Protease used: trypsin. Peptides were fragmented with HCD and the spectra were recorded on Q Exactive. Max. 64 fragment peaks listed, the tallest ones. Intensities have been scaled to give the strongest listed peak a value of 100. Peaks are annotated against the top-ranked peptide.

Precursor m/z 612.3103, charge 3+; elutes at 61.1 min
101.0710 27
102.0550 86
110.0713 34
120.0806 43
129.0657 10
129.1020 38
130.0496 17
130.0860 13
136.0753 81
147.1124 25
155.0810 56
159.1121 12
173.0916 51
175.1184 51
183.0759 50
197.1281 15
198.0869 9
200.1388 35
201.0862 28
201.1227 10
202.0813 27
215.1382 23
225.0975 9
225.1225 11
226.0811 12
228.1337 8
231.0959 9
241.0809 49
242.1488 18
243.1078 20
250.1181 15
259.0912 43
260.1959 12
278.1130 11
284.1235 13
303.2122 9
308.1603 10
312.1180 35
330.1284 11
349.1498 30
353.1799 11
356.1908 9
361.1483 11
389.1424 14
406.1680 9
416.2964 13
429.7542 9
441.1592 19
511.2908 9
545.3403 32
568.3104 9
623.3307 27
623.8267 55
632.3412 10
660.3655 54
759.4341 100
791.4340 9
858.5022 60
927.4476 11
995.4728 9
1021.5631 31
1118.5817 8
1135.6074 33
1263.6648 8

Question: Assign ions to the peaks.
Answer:
101.0710	immonium Q
102.0550	a1+
136.0753	immonium Y
173.0916	a2+
175.1184	y1+
183.0759	b2-H2O+
200.1388	y3-NH3++
201.0862	b2+
231.0959	int(EE-CO)
241.0809	int(EE-H2O)
242.1488	int(IQ)
243.1078	int(QN)
250.1181	int(NY-CO)
259.0912	int(EE)
278.1130	int(NY)
303.2122	y2+
312.1180	b3-H2O+
330.1284	b3+
356.1908	int(IQN)
406.1680	int(QNY)
416.2964	y3+
429.7542	y7++
441.1592	b4-H2O+
511.2908	y8++
545.3403	y4+
568.3104	y9++
623.3307	y10-H2O++
623.8267	y10-NH3++
632.3412	y10++
660.3655	y5+
759.4341	y6+
858.5022	y7+
1021.5631	y8+
1118.5817	y9-NH3+
1135.6074	y9+
1263.6648	y10+

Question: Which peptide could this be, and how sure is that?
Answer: {"EAEEIQNYVVDELKR": "99%"}

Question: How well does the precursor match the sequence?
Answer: Compared with the calculated m/z (612.3109), the error amounts to -1.0 ppm.

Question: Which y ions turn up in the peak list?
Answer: y1, y2, y3, y4, y5, y6, y7, y8, y9 and y10.

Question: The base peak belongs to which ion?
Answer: The peak at m/z 759.4341 is the ion y6+, which here means the last 6 residues (VDELKR), charge 1+.

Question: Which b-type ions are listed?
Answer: b2 and b3.